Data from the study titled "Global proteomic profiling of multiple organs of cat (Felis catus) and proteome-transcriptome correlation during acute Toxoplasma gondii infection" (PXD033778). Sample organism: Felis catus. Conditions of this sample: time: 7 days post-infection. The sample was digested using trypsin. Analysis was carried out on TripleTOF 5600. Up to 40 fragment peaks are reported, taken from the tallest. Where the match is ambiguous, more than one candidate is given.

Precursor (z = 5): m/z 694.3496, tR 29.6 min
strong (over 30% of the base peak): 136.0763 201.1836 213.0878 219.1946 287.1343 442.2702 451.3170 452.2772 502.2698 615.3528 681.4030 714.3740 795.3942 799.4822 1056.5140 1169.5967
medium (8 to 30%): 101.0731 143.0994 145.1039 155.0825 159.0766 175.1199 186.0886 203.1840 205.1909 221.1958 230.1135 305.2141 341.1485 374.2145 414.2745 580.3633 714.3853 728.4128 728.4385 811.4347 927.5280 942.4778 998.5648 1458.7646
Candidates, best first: {"(+304.21)-HSQGPMNLLSDPDQGVEVTGQYETEK(+304.21)": "probable"}
Monoisotopic mass: 3466.7136 Da | Share of listed intensity explained: 40% | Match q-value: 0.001 | Source protein: Inter-alpha-trypsin inhibitor heavy chain 4 (ITIH4, A0ABI7XZM6) | Taxon: Felis catus | Neutral mass: 3466.712 Da
Peak identities: {"451.3170": "y1", "580.3633": "y2", "681.4030": "y3", "442.2702": "b1", "714.3853": "b4", "811.4347": "b5", "942.4778": "b6", "1056.5140": "b7", "1169.5967": "b8", "414.2745": "a1", "287.1343": "internal TGQ", "136.0763": "immonium Y", "305.2141": "cleaved tag"}